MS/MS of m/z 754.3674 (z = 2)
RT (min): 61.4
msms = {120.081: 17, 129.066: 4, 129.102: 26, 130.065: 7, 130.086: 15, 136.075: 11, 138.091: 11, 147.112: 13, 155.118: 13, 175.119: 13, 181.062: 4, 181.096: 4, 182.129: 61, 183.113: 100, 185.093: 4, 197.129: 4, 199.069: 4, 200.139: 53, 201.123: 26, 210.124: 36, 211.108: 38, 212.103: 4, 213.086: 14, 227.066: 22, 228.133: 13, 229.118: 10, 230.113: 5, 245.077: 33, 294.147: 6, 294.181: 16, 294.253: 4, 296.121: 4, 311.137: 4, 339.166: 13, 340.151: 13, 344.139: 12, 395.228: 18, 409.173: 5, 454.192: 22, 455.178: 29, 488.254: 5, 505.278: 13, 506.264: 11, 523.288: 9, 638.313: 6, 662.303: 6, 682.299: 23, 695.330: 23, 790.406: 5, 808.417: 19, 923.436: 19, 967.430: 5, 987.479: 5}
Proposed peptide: QVEDIDLGDQTFK
Reliability: 0.99
Modified residues: none
Error: +0.0 ppm
Backbone bonds with an ion: 9 of 12
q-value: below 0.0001
From protein: Ribosomal RNA large subunit methyltransferase K/L-like methyltransferase domain-containing protein (BG04_2798, A0A0B6AKW8)
Residues: 74-86
Taxon: Priestia megaterium
Measured neutral mass: 1506.720 Da
Labelled peaks:
mz,ion
200.14,a2
211.11,b2-NH3
210.12,b2-H2O
245.08,ED internal
455.18,b4-NH3
201.12,VE-CO internal
129.10,y1-H2O
682.30,b6-H2O
695.33,y6
454.19,b4-H2O
227.07,ED-H2O internal
923.44,y8
808.42,y7
395.23,y3
120.08,imm F
294.18,y2
130.09,y1-NH3
339.17,b3-H2O
228.13,b2
340.15,b3-NH3
505.28,y4-H2O
147.11,y1
506.26,y4-NH3
229.12,VE internal
523.29,y4
638.31,y5
230.11,QT internal
967.43,b9-H2O
790.41,y7-H2O
212.10,QT-H2O internal

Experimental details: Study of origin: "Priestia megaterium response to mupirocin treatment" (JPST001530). The sample was obtained from Priestia megaterium NBRC 15308 = ATCC 14581. Sample details: strain: NBRC 15308 (ATCC 14581). The proteins had been digested by trypsin. Instrument used: Q Exactive.